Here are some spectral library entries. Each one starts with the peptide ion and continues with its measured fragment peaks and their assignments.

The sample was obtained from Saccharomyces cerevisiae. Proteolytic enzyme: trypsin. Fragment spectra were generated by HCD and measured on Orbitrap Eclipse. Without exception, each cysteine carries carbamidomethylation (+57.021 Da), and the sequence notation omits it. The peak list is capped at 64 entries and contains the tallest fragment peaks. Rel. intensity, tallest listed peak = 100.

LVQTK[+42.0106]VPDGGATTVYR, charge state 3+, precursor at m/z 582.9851
175.120	24	y1+
181.561	11	?
185.165	14	a2+
187.145	15	?
199.181	15	?
211.109	9	?
213.088	10	?
228.135	21	?
235.145	28	?
263.140	28	?
272.161	10	?
284.010	20	?
285.157	9	?
292.130	15	?
297.031	10	?
315.041	52	?
390.210	12	?
455.208	14	?
469.759	11	?
471.268	31	?
471.989	17	?
473.218	25	?
491.228	24	?
496.994	10	?
501.214	13	?
518.758	18	y10++
519.223	22	?
526.302	11	?
537.235	24	?
537.287	17	?
538.295	22	y4+
539.291	12	?
539.332	34	?
553.274	71	?
565.230	11	?
568.348	10	?
570.338	11	?
612.373	9	b5+
637.358	9	?
639.349	22	y5+
652.343	73	?
691.338	29	?
705.286	12	?
733.400	24	?
763.375	17	?
765.396	8	?
766.399	15	?
767.403	31	y7+
774.411	9	?
780.401	37	?
804.351	21	?
804.423	31	?
817.404	10	?
824.427	26	y8+
903.490	29	?
936.506	11	?
937.495	100	?
939.463	13	y9+
939.492	13	?
943.464	20	?
950.495	19	?
1018.496	9	y10-H2O+
1036.507	25	y10+
1051.597	10	?
Probability correct: 0.98